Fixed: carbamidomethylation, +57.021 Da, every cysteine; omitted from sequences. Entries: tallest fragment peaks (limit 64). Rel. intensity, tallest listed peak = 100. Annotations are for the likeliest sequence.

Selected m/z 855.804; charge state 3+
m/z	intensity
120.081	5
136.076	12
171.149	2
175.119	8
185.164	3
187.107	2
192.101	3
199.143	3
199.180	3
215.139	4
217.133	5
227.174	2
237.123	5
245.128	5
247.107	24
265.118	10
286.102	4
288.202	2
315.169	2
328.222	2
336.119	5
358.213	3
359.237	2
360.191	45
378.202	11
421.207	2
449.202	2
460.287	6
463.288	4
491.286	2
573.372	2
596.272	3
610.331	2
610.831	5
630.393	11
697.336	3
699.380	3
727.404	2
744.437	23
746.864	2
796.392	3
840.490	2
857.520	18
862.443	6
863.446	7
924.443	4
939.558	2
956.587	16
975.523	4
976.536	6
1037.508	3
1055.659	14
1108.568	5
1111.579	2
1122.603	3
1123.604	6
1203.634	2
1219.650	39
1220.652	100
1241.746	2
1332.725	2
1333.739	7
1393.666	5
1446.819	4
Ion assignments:
175.119  y1 +R
288.202  y2 +L
359.237  y3 +A
460.287  y4 +T
573.372  y5 +L
630.393  y6 +G
744.437  y7 +N
857.520  y8 +L
956.587  y9 +V
1055.659  y10 +V
1241.746  y12 +SV
336.119  b3 +YGD
449.202  b4 +L
596.272  b5 +F
796.392  b7 +SL
924.443  b8 +Q
1108.568  b10 +LA
727.404  y7-17
840.490  y8-17
939.558  y9-17
1393.666  b13-18
421.207  a4
120.081  F immonium
136.076  Y immonium
Top hit: YGDLFSLQLASESVVVLNGLTALR
Posterior probability: 99%
Mods: none; Elemental formula: C116H189N29O36; Matched intensity: 31%; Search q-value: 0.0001; Species: Mus musculus; Precursor neutral mass: 2564.390 Da; Residues the ladder does not order: Y1-D3, S6-L7, L9-A10, S11-E12, S13-V14
Likely co-fragmented peptide: YTLLPFLYTLFYR, charge 2, m/z 855.47; its peaks: b2 265.118, b3 378.202, b4 491.286, y5 699.380, y6 862.443, y7 975.523, y8 1122.603, y9 1219.650, y10 1332.725

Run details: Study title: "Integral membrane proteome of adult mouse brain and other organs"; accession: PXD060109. Sample organism: Mus musculus. Sample details: genotype: wild type; material: intestine; extract: integral membrane fraction (carbonate-extracted); time: adult. Digestion: trypsin.